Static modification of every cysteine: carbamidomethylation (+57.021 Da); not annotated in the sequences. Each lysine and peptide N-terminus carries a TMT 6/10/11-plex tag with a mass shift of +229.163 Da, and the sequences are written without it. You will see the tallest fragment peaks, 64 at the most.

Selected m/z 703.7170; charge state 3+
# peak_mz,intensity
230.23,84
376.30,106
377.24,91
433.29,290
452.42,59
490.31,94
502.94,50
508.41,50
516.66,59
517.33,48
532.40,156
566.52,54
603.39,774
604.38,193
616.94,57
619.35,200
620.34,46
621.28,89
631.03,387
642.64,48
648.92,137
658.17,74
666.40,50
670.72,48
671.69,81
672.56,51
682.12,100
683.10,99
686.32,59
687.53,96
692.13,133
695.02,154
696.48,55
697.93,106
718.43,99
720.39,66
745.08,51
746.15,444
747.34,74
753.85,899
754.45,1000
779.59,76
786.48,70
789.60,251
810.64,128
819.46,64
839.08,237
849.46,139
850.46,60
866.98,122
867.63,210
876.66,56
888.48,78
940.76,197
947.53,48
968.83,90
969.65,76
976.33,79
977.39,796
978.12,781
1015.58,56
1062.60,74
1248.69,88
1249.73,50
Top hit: FIEGAREVEMDAVGK (confident, 99%)
PTMs: only the fixed ones
Chemical formula: C87[13C]8H155N21[15N]2O28S
From protein: Carbamoyl-phosphate synthase [ammonia], mitochondrial (Cps1, P07756)
Protein positions: 1169-1183
Observed mass: 2108.129 Da
Residues the ladder does not order: G4-A5, E7-V8
Annotated peaks: 376.30 y1; 433.29 y2; 532.40 y3; 603.39 y4; 718.43 y5; 849.46 y6; 682.12 y10++; 746.15 y12++; 810.64 y13++; 866.98 y14++; 490.31 b2; 619.35 b3; 452.42 b6++; 566.52 b8++; 631.03 b9++; 696.48 b10++; 753.85 b11++; 789.60 b12++; 839.08 b13++; 867.63 b14++; 1015.58 b7-NH3; 687.53 b10-H2O++; 697.93 parent-H2O+++; 604.38 y4 iso1; 620.34 b3 iso1; 850.46 y6 iso1

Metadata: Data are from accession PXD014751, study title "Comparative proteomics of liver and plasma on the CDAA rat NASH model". The sample material stems from Rattus norvegicus. Conditions of this sample: strain: Han Wistar (RjHan:WI); time: 12 weeks on diet; diet: CDAA and CSAA animals mixed in one TMT plex. Digested with trypsin. Instrument: Orbitrap Fusion Lumos (fragmentation by CID). MS2 resolution: low (0.5 m/z tolerance).